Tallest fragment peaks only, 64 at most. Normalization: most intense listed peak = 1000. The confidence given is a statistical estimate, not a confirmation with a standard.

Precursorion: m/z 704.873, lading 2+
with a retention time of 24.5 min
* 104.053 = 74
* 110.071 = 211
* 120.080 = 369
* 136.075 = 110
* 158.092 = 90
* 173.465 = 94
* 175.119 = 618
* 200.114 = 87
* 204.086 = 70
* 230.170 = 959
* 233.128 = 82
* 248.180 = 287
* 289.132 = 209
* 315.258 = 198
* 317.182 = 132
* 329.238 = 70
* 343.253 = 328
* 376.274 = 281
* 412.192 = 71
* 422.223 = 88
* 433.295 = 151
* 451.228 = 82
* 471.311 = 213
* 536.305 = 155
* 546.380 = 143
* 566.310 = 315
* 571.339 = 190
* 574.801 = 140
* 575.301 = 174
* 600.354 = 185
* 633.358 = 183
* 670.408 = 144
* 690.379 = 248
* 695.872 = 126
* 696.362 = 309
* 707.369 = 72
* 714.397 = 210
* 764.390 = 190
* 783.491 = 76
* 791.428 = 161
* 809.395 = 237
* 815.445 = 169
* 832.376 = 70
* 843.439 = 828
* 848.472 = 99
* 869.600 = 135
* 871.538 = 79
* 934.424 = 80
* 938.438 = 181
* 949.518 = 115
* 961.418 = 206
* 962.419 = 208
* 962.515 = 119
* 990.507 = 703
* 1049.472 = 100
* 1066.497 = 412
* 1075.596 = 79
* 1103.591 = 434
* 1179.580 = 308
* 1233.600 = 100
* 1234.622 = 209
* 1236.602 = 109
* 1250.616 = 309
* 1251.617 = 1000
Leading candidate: (tmt)-LQENEFLMR (prob. 99%)
PTMs: a TMT 6/10/11-plex tag on the N-terminus
Elemental formula: C59[13C]4H102N15[15N]O18S
Calculated monoisotopic mass: 1407.7383 Da
Intensity explained: 54%
Cleavages seen: 8 of 8
Taxon: Chaetomium thermophilum
Stretches of unproven order: none
Peak annotations: 175.119 [y1], 566.310 [y4], 809.395 [y6], 938.438 [y7], 1066.497 [y8], 343.253 [b1], 471.311 [b2], 600.354 [b3], 714.397 [b4], 843.439 [b5], 990.507 [b6], 1103.591 [b7], 1234.622 [b8], 158.092 [y1-NH3], 289.132 [y2-NH3], 1049.472 [y8-NH3], 315.258 [a1], 815.445 [a5], 962.515 [a6], 1075.596 [a7], 695.872 [parent-H2O 2+], 696.362 [parent-NH3 2+], 104.053 [imm M], 120.080 [imm F], 230.170 [whole tag]

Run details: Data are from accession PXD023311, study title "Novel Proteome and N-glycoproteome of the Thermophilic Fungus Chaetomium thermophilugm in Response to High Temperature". Biological source: Thermochaetoides thermophila. Sample conditions: strain: CGMCC 3.17990; material: mycelium; medium: CCM medium; time: 3 days growth; temperature: 30, 50 and 55 °C mixed in one TMT set; fraction: 17. Protease: trypsin. The instrument was Q Exactive Plus, and the fragmentation method was HCD.